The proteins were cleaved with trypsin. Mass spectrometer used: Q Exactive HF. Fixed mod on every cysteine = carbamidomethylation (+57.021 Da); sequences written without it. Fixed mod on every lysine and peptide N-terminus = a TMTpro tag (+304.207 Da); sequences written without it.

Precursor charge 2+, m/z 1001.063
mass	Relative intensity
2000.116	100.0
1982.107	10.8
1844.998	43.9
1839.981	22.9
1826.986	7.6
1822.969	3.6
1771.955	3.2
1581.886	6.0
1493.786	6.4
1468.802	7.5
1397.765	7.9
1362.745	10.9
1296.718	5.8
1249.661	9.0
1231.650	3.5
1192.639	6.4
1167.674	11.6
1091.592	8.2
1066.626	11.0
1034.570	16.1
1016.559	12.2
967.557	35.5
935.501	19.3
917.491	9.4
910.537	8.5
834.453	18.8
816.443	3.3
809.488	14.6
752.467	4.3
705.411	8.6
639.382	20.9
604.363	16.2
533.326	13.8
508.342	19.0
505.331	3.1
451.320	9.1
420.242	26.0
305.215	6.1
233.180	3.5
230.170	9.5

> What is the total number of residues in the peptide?
Number of residues: 14.

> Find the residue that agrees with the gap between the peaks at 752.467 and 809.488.
The difference is 57.021, which corresponds to glycine (G), residue mass 57.021.

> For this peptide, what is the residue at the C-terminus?
K = lysine.

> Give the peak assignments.
305.215 [whole tag], 420.242 [b1], 451.320 [y1], 505.331 [a2], 508.342 [y2], 533.326 [b2], 604.363 [b3], 639.382 [y3], 705.411 [b4], 752.467 [y4], 809.488 [y5], 816.443 [b5-H2O], 834.453 [b5], 910.537 [y6], 917.491 [b6-H2O], 935.501 [b6], 967.557 [y7], 1016.559 [b7-H2O], 1034.570 [b7], 1066.626 [y8], 1091.592 [b8], 1167.674 [y9], 1192.639 [b9], 1231.650 [b10-H2O], 1249.661 [b10], 1296.718 [y10], 1362.745 [b11], 1397.765 [y11], 1468.802 [y12], 1493.786 [b12], 1581.886 [y13]

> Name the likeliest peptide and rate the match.
DIATETVGTGIMGK [0.99]